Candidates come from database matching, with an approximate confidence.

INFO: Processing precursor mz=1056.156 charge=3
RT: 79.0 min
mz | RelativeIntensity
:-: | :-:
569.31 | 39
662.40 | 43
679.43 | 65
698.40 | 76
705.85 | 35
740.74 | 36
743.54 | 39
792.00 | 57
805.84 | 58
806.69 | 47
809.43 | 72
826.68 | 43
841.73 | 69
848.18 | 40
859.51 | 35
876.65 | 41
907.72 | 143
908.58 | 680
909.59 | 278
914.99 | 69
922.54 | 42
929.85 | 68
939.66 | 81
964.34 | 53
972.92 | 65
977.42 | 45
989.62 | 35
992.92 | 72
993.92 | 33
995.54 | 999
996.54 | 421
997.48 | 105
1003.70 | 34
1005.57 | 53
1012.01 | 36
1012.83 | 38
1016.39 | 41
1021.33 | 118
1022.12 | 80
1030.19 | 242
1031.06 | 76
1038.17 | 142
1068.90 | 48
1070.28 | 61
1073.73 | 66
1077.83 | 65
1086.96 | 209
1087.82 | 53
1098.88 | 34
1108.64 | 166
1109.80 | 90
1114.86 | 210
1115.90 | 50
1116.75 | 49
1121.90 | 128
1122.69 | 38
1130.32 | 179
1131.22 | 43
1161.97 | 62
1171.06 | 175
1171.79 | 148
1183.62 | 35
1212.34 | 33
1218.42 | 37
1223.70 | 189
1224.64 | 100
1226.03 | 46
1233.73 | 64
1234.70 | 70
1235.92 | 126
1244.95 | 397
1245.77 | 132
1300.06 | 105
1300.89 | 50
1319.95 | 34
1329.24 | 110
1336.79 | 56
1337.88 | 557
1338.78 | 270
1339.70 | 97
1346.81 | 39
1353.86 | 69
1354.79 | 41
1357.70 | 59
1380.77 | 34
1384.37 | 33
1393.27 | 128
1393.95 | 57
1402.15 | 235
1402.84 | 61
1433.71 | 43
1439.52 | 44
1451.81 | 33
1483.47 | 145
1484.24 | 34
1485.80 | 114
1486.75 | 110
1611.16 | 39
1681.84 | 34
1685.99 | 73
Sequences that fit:
1. NSYQWFLDEGLKEAFDDISPIEDYSGK | 99%
Calculated mass: 3165.4455 Da | Share of listed intensity explained: 60% | Protein: DNA-directed RNA polymerase subunit beta (rpoB, A0A1M5ZRY5) | Measured neutral mass: 3165.446 Da | Order not fixed by the main ion series: N1-S2, D8-E9, G10-L11, E13-A14, P20-I21, D23-K27
Fragment annotation:
995.54  y9+
908.58  y8+
1337.88  y23++
996.54  y9+ isotope
1244.95  y22++
909.59  y8+ isotope
1030.19  b17++
1402.15  y24++
1114.86  y20++
1086.96  b18++
1223.70  y11+
1130.32  b19++
1171.06  y21++
1108.64  y10+
1483.47  y25++
907.72  y16++
1485.80  y13+
1486.75  y13+ isotope
1300.06  b22++
1224.64  y11+ isotope
1109.80  y10+ isotope
939.66  b7+
698.40  y6+
1685.99  y15+
809.43  b6-NH3+
1353.86  b11+
914.99  b15++
679.43  b5+
922.54  b7-NH3+
1354.79  b11+ isotope
569.31  y5+
1183.62  b9+
1681.84  b14+

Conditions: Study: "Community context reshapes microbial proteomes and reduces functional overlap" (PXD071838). Digestion: trypsin. MS2 fragmentation method: CID. Fragment masses are of low resolution, good to about 0.5 m/z.